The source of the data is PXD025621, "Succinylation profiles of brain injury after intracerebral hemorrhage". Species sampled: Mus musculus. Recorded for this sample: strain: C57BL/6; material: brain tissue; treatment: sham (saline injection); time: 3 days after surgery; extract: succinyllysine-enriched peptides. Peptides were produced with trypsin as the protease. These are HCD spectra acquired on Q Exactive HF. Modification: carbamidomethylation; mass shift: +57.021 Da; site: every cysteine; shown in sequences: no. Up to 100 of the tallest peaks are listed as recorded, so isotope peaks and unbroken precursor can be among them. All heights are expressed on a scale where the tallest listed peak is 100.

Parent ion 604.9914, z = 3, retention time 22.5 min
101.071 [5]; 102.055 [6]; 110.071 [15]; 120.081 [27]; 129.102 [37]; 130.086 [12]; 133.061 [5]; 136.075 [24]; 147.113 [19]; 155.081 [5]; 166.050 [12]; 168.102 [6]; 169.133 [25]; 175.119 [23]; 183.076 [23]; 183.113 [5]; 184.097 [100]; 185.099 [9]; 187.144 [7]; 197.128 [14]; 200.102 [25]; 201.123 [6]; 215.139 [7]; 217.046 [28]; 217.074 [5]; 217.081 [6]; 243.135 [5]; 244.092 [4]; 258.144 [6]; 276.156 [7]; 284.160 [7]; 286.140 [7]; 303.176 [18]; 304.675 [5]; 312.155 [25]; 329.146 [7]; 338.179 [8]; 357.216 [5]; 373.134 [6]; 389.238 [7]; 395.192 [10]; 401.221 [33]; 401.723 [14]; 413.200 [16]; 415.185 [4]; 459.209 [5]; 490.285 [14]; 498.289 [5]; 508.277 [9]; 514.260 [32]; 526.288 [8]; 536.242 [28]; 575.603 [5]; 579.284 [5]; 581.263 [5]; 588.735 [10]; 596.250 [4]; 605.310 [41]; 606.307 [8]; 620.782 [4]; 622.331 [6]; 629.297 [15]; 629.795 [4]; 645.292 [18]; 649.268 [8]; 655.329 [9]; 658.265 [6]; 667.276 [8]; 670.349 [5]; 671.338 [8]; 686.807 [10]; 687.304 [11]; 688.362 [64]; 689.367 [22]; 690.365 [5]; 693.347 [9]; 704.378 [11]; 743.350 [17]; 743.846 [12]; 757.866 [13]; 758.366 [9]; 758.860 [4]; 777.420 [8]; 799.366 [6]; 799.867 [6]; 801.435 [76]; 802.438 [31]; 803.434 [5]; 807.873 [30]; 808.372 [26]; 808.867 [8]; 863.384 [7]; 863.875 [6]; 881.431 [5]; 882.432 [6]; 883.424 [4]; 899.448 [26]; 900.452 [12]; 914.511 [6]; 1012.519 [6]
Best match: KIDQEGK(+100.02)IPVDTLEK [very high, 99%]
Monoisotopic mass: 1811.9517 Da; Precursor mass error: +0.4 ppm; Explained intensity: 31%; Bonds covered: 10 of 14; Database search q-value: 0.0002; Measured neutral mass: 1811.952 Da; Residues whose order the peaks leave open: K1-D3, E5-G6, V10-D11
Fragment ions:
801.435,y7+
129.102,y1-H2O+
401.221,y7++
802.438,y7+ M+1
899.448,b7+
312.155,int. PVD
147.113,y1+
413.200,int. PVDT
490.285,y4+
401.723,y7++ M+1
900.452,b7+ M+1
130.086,y1-NH3+
704.378,y6+
655.329,int. PVDTLE
671.338,b6+
526.288,int. PVDTL
389.238,y3+
276.156,y2+
102.055,Imm-E
258.144,y2-H2O+
373.134,int. DQE
882.432,b7-NH3+
1012.519,b8+
914.511,y8+
357.216,b3+
803.434,y7+ M+2
101.071,Imm-Q
881.431,b7-H2O+
243.135,b4++
459.209,int. DTLE
415.185,int. EGK(+100.02)